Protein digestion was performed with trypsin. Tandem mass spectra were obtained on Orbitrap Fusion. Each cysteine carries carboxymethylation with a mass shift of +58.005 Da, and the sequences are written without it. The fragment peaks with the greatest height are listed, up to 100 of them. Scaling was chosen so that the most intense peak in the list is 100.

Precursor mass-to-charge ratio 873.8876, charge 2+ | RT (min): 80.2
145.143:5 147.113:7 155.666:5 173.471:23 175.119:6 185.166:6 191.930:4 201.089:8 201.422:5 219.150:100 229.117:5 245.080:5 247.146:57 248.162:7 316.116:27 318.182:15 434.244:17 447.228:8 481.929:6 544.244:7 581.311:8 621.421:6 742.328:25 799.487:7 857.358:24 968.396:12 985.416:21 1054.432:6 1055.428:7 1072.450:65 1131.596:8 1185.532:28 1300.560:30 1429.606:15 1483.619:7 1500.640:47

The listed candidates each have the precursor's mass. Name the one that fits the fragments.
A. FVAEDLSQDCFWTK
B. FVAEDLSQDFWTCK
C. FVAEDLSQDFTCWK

The answer is FVAEDLSQDCFWTK, option A. b and y ions with a match: 15 for A, 12 for B and 12 for C.

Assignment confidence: near certain, 99%
Annotated peaks: {"y1": 147.113, "internal-AE": 201.089, "a2": 219.150, "internal-ED": 245.080, "b2": 247.146, "y2": 248.162, "internal-AED": 316.116, "b3": 318.182, "y3": 434.244, "b4": 447.228, "b5-H2O": 544.244, "y4": 581.311, "y5": 742.328, "y6": 857.358, "y7-NH3": 968.396, "y7": 985.416, "y8-H2O": 1054.432, "y8-NH3": 1055.428, "y8": 1072.450, "y9": 1185.532, "y10": 1300.560, "y11": 1429.606, "y12-NH3": 1483.619, "y12": 1500.640}